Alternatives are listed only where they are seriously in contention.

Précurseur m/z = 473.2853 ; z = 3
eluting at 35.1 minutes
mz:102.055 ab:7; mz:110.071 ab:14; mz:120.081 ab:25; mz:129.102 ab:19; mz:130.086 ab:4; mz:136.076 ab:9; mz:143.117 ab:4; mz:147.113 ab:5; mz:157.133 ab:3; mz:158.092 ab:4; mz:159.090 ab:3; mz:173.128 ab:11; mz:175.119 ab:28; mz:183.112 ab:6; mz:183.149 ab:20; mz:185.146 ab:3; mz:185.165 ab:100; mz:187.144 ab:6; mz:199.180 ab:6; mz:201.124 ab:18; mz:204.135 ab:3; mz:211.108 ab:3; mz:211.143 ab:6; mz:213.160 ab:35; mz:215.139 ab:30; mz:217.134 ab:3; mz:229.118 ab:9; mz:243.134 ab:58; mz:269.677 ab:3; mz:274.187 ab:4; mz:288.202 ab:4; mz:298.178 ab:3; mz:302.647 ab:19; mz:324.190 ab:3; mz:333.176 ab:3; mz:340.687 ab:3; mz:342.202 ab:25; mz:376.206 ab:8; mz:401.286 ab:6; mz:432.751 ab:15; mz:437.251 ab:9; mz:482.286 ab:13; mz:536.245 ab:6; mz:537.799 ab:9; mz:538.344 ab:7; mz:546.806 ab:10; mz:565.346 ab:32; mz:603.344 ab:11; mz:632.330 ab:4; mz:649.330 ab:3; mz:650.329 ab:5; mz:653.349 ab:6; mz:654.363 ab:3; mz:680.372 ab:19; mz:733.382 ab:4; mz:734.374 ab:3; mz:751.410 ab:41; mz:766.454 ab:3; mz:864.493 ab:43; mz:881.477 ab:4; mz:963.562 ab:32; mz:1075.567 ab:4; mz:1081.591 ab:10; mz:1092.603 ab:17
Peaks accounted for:
175.119 y1 +R
274.187 y2 +V
437.251 y3 +Y
565.346 y4 +K
680.372 y5 +D
340.687 y5^2
751.410 y6 +A
376.206 y6^2
864.493 y7 +L
432.751 y7^2
963.562 y8 +V
482.286 y8^2
1092.603 y9 +E
546.806 y9^2
603.344 y10^2 +I
213.160 b2 +IV
158.092 y1-NH3
537.799 y9-H2O^2
185.165 a2
201.124 int. EV-CO
211.108 int. EV-H2O
215.139 int. IE-CO
229.118 int. EV
243.134 int. IE
324.190 int. VIE-H2O
342.202 int. VIE
102.055 Imm-E
136.076 Imm-Y
ID: IVIEVLADKYVR [very strong]
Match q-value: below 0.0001
Protein: Galectin carbohydrate recognition domain (EmuJ_000226500, A0A087W1R9)
Residues: 41-52
Organism: Echinococcus multilocularis
Measured neutral mass: 1416.834 Da

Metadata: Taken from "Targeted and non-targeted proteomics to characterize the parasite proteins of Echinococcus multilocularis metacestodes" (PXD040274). Sample origin: Echinococcus multilocularis. Experimental condition: material: metacestode vesicle tissue; method: nanoLC C18, Q Exactive, data-dependent label-free. Protein digestion was performed with trypsin. MS2 fragmentation method: HCD.